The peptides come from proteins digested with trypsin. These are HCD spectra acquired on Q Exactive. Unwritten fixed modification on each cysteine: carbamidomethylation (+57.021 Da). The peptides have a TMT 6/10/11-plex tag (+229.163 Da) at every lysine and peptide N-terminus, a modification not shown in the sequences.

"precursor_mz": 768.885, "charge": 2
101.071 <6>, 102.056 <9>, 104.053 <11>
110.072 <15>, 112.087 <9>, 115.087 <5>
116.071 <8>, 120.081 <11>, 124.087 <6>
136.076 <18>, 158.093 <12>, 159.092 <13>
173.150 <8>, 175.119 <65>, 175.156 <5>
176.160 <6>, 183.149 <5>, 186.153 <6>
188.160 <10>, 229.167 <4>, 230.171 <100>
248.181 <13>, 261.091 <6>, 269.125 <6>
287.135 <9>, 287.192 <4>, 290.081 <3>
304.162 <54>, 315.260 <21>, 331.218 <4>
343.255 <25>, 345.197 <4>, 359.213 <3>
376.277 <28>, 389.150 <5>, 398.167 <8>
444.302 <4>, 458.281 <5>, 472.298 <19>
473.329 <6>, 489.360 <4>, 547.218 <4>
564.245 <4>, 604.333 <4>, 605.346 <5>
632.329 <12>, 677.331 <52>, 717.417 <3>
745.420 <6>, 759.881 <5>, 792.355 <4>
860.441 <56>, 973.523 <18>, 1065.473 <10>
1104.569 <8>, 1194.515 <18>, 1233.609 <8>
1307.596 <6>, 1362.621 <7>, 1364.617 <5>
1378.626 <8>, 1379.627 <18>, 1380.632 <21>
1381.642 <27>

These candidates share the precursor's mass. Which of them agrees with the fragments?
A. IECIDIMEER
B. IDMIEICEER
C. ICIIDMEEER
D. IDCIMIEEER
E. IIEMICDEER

IECIDIMEER, labeled A.

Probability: 99%
Annotation: 102.056 immonium E | 104.053 immonium M | 112.087 immonium R-NH3 | 158.093 y1-NH3 | 175.119 y1 | 230.171 tag ion | 261.091 int. ME | 287.135 y2-NH3 | 290.081 int. EC | 304.162 y2 | 315.260 a1 | 343.255 b1 | 389.150 int. CID | 444.302 a2 | 472.298 b2 | 547.218 y4-NH3 | 564.245 y4 | 604.333 a3 | 632.329 b3 | 677.331 y5 | 717.417 a4 | 745.420 b4 | 759.881 precursor-H2O++ | 792.355 y6 | 860.441 b5 | 973.523 b6 | 1065.473 y8 | 1104.569 b7 | 1194.515 y9 | 1233.609 b8